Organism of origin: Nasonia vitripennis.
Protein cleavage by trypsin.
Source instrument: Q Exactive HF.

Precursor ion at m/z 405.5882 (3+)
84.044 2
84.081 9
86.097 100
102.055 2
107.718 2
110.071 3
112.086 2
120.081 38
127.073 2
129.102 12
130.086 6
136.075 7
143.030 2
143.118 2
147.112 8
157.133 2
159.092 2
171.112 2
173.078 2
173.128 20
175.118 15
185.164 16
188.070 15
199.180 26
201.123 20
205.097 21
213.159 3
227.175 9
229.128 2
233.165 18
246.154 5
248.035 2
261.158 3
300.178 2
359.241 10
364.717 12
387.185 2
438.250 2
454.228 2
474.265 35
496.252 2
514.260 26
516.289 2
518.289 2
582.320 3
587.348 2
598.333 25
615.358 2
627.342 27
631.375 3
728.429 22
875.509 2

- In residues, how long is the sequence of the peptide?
  10 residues in total.

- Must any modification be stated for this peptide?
  The answer is no.

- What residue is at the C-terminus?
  Lysine, written K.

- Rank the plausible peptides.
  LILFPLNEKK
Certainty: 99%
Other candidates: nothing close

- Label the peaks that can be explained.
  Imm-L/I 86.097, Imm-F 120.081, a2 199.180, y6 728.429, internal LF-CO 233.165, y1-H2O 129.102, y6²⁺ 364.717, b2 227.175, Imm-K-NH3 84.081, y1 147.112, y1-NH3 130.086, y5 631.375, internal PLNEK 582.320, internal LF 261.158, y4 518.289, Imm-E-H2O 84.044, y7²⁺ 438.250, internal PLNE 454.228, Imm-E 102.055
Likely interfering peptide: ERLDLIDIAR (3+), giving y1 175.118, y2 246.154, y3 359.241, y4 474.265, b4 514.260, y5 587.348, b5 627.342